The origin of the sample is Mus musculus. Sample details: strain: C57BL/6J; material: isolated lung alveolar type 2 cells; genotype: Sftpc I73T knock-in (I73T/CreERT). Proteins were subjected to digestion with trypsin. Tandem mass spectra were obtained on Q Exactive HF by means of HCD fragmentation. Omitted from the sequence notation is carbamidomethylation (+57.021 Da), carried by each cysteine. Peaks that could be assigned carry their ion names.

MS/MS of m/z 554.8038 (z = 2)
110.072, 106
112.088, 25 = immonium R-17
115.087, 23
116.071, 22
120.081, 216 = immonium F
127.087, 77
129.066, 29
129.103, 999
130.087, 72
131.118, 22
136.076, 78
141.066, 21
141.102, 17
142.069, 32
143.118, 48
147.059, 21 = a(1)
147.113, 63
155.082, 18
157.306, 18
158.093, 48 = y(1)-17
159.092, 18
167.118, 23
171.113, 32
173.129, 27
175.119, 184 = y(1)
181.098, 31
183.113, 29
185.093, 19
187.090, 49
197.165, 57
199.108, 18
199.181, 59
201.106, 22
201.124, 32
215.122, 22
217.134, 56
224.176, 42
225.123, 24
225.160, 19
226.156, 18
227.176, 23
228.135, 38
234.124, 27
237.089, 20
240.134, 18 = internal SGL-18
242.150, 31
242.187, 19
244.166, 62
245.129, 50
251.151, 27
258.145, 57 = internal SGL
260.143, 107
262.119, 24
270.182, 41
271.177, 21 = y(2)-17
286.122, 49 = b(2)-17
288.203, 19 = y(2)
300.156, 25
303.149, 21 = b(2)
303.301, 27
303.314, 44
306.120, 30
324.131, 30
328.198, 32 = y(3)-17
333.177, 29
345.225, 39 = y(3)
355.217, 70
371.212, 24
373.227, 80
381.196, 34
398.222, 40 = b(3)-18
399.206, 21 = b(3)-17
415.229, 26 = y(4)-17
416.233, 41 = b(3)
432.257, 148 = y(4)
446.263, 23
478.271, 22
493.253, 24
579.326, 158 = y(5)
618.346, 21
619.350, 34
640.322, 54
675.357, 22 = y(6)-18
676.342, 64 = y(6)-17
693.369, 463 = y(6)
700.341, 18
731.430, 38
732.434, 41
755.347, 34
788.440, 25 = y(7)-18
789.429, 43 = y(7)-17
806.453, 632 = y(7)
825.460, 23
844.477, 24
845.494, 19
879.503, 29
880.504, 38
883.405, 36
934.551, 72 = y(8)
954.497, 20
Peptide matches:
  (+43.01)-MKLNFSGLR	0.90
Molecular formula: C48H81N15O13S
Precursor error: +6.4 ppm
Share of listed intensity explained: 41%
Backbone bonds with an ion: 8 of 8
Order not fixed by the main ion series: none